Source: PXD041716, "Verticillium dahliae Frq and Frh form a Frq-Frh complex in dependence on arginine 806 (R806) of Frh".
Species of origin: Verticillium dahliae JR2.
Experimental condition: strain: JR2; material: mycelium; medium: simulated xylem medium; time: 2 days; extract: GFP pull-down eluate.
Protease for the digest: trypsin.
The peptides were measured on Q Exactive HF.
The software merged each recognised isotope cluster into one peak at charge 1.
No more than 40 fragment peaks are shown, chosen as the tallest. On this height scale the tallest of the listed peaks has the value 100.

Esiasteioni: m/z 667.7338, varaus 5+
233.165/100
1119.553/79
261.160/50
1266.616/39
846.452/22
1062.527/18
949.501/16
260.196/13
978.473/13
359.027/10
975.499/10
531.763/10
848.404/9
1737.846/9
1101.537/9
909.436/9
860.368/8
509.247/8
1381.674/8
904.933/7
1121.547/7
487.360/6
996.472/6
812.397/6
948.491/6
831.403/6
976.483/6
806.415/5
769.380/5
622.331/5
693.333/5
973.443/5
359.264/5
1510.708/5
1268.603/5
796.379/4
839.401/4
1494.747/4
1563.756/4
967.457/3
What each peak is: 260.196 [y2+ +IK]; 359.264 [y3+ +V]; 487.360 [y4+ +K]; 846.452 [y7+ +DED]; 975.499 [y8+ +E]; 1062.527 [y9+ +S]; 531.763 [y9++]; 1119.553 [y10+ +G]; 1266.616 [y11+ +F]; 261.160 [b2+ +IF]; 1101.537 [y10-H2O+]; 967.457 [y17-NH3++]; 1494.747 [b14-H2O+]; 812.397 [b15-H2O++]; 233.165 [a2+]
Ranking:
#1 IFIGNSHLDTASKQELENAFGSEDEDKVIK 90%
Precursor mass error: -1.2 ppm; Explained intensity: 68%; Cleavages seen: 9 of 29; Measured neutral mass: 3333.633 Da; Order not shown by the fragments: I1-F2, I3-A19, D24-D26, I29-K30